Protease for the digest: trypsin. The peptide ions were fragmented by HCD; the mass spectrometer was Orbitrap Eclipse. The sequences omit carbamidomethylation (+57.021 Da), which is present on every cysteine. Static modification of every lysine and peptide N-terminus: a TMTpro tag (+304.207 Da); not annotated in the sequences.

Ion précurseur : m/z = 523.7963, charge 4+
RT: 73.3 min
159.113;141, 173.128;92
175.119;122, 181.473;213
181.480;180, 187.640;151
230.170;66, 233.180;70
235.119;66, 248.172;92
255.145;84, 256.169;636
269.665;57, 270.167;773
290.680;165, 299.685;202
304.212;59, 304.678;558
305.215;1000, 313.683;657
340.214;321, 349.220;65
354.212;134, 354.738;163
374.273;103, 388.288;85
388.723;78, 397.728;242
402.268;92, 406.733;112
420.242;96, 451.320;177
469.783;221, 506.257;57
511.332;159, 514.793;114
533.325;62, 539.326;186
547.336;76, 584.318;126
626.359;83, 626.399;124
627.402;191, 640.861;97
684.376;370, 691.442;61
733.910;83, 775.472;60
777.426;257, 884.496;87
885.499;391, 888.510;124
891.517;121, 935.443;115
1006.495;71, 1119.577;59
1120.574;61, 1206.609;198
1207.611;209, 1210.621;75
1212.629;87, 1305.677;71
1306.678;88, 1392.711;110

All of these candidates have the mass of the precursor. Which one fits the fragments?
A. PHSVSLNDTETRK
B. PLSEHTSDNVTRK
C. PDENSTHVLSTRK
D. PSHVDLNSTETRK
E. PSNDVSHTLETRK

PHSVSLNDTETRK, choice A.

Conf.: high
Assigned peaks: 451.320 is y1, 304.212 is y2^2, 354.738 is y3^2, 469.783 is y5^2, 584.318 is y7^2, 640.861 is y8^2, 684.376 is y9^2, 733.910 is y10^2, 777.426 is y11^2, 402.268 is b1, 539.326 is b2, 270.167 is b2^2, 626.359 is b3, 313.683 is b3^2, 406.733 is b5^2, 691.442 is y3-17, 304.678 is b3-18^2, 354.212 is b4-18^2, 397.728 is b5-18^2, 374.273 is a1, 511.332 is a2, 305.215 is whole tag